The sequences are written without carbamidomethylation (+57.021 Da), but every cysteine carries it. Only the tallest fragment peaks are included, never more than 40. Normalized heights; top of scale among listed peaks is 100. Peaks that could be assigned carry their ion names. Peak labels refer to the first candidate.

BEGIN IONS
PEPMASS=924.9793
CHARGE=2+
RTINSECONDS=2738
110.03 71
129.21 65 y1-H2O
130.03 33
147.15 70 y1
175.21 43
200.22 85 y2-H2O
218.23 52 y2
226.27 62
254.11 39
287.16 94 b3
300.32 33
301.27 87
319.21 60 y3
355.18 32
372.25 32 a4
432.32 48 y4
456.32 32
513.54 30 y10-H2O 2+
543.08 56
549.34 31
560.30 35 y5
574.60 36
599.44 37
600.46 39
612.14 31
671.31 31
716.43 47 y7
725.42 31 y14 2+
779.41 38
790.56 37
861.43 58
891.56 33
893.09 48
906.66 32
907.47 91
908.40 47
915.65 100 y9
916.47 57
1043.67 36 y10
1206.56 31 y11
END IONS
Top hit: GDNIN(deam)GAYKAQGVQLTAK (prob. 0.85)
Modifications: deamidation on N5; Molecular formula: C79H129N23O28; Calculated mass: 1847.9377 Da; Intensity explained: 42%; Cleavages seen: 11 of 17; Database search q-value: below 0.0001; Measured neutral mass: 1847.944 Da; Residues the ladder does not order: G1-N3, N5-A7, A10-Q11, G12-V13

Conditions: The specimen is from Salmonella phage SPN3US. Experimental condition: material: cells; medium: M9CA medium with glucose. Proteins were subjected to digestion with trypsin. Run on Orbitrap Fusion Lumos. Low-resolution MS/MS; allow 0.5 m/z on fragment masses.